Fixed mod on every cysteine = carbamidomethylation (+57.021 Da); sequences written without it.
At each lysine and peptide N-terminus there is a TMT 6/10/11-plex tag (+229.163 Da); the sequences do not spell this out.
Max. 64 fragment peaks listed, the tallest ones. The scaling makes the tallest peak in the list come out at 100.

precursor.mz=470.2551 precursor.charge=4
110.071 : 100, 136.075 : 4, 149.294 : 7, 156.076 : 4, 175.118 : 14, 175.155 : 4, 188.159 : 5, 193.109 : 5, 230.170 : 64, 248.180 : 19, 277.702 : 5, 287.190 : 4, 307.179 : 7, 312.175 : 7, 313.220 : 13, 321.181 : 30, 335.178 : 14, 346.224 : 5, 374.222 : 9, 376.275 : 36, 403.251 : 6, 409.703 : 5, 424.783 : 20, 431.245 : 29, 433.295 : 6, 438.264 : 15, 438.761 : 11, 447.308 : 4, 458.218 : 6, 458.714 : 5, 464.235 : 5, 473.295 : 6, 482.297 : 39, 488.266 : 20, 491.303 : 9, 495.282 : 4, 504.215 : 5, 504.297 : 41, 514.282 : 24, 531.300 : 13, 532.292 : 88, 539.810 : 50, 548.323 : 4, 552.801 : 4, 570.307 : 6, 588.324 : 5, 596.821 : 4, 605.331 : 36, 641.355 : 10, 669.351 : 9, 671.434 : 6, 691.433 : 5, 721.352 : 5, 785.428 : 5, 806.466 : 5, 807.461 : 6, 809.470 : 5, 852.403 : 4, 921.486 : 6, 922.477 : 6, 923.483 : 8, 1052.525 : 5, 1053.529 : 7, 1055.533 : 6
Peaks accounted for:
ion	m/z
y_1	376.275
y_2	491.303
y_3++	424.783
y_4++	482.297
y_5++	539.810
y_6++	605.331
b_1	287.190
b_2	374.222
b_3	431.245
b_4	532.292
b_5	669.351
b_5++	335.178
y_2-H2O	473.295
y_5-NH3++	531.300
y_6-NH3++	596.821
b_4-H2O	514.282
a_2	346.224
a_3	403.251
a_4	504.297
a_5	641.355
Imm-H	110.071
intact tag	230.170
Likeliest peptide: GSGTHMN[Deamidated]DKDK
Certainty: 0.99
Close rivals: -
Modifications: deamidation on N7
Matched intensity: 67%
Bond coverage: 10 of 10
Protein match: Basigin (Bsg, P18572)
Residues: 371-381
Measured neutral mass: 1876.991 Da
Residues whose order the peaks leave open: none

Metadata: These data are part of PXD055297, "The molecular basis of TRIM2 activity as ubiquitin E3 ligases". Species in the dataset: Homo sapiens and Mus musculus. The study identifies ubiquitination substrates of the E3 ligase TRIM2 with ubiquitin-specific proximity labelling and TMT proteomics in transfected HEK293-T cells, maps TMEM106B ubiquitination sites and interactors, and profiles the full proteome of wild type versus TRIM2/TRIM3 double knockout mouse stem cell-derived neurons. Proteolysis was carried out with trypsin. Fragmentation was carried out by HCD.